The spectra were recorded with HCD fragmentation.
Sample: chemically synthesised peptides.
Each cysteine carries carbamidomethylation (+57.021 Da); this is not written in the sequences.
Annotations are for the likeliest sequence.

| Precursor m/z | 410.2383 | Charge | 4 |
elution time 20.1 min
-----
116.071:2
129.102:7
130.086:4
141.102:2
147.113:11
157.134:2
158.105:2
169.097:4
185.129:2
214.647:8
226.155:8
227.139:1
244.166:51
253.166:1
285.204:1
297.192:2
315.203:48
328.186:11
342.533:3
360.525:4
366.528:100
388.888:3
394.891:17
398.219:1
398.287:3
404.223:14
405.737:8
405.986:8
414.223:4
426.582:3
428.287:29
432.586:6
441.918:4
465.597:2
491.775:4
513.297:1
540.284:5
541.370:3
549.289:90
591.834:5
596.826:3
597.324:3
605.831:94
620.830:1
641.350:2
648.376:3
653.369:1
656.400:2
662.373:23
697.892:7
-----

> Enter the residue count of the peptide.
The peptide has 14 residues.

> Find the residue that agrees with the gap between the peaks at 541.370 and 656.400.
Gap: 115.030 | Match: aspartate (D) | Residue mass: 115.027

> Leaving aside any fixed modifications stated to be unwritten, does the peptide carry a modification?
Modifications to report: none.

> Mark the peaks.
147.113 [y1 +K] | 244.166 [y2 +P] | 315.203 [y3 +A] | 158.105 [y3^2+] | 428.287 [y4 +L] | 214.647 [y4^2+] | 541.370 [y5 +L] | 656.400 [y6 +D] | 620.830 [y11^2+] | 414.223 [y11^3+] | 398.287 [b3 +LRK] | 491.775 [b8^2+] | 328.186 [b8^3+] | 549.289 [b9^2+ +D] | 366.528 [b9^3+] | 605.831 [b10^2+ +L] | 404.223 [b10^3+] | 662.373 [b11^2+ +L] | 441.918 [b11^3+] | 697.892 [b12^2+ +A] | 465.597 [b12^3+] | 129.102 [y1-H2O] | 130.086 [y1-NH3] | 226.155 [y2-H2O] | 227.139 [y2-NH3] | 297.192 [y3-H2O] | 253.166 [b2-NH3] | 540.284 [b9-H2O^2+] | 596.826 [b10-H2O^2+] | 653.369 [b11-H2O^2+] | 405.737 [precursor-H2O^4+] | 405.986 [precursor-NH3^4+] | 141.102 [internal-AP-CO] | 157.134 [internal-LA-CO] | 169.097 [internal-AP] | 185.129 [internal-LA] | 285.204 [internal-RK] | 597.324 [b10-H2O^2+ M+1]

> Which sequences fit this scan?
LRKPSREDDLLAPK
How sure: 99%

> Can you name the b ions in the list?
b3, b8, b9, b10, b11 and b12.

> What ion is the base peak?
m/z 366.528 is b9^3+: the first 9 residues (LRKPSREDD), charge 3+.

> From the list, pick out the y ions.
y1, y2, y3, y4, y5, y6 and y11.

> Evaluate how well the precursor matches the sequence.
Error -1.2 ppm vs. calculated m/z 410.2388.